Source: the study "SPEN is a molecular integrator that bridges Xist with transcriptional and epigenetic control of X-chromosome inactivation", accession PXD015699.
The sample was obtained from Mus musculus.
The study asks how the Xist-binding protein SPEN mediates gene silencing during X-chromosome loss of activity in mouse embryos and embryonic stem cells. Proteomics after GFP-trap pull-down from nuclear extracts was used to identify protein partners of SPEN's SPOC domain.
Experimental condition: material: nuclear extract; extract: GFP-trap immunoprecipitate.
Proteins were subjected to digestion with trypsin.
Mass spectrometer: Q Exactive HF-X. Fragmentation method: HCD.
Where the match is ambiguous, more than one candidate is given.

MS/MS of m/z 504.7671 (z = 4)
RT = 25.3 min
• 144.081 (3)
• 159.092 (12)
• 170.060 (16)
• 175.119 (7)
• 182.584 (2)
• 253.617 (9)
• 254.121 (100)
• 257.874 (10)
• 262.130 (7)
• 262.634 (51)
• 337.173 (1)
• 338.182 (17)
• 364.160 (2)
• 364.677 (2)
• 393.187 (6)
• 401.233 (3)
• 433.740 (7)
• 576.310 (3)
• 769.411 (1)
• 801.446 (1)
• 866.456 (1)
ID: IQTSNVTNKNDPKSINSR
P(correct): 60%
Other contenders: something else (confidence 40%)
Neutral mass: 2015.039 Da
Explained peaks:
175.119	y1
576.310	y5
801.446	y7
401.233	y7 2+